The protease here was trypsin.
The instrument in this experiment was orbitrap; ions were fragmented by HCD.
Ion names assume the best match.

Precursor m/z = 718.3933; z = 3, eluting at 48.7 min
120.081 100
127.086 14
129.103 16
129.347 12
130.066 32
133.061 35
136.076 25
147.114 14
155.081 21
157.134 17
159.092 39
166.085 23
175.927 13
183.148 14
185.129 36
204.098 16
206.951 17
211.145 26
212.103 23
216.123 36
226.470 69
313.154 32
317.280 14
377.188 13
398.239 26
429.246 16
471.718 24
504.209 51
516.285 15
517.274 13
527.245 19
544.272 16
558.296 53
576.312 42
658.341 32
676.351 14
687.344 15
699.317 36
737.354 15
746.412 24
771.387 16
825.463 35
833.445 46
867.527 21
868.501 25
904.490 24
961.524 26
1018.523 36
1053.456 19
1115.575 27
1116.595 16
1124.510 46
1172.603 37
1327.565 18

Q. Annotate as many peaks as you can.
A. 147.114 is y1, 429.246 is y4, 576.312 is y5, 746.412 is y7, 833.445 is y8, 904.490 is y9, 961.524 is y10, 1018.523 is y11, 1115.575 is y12, 558.296 is y12++, 1172.603 is y13, 185.129 is b2, 658.341 is b7, 129.103 is y1-H2O, 825.463 is y18-H2O++, 157.134 is a2, 212.103 is internal GPG, 120.081 is imm. F

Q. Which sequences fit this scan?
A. {"IASDVTAPLLGPGGASAVFGPQK": "confident"}

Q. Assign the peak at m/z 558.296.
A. The m/z 558.296 peak is y12++, meaning the last 12 residues (PGGASAVFGPQK), charge 2+.

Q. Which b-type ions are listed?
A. b2 and b7.

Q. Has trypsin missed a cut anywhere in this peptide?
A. None present.

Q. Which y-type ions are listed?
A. y1, y4, y5, y7, y8, y9, y10, y11, y12 and y13.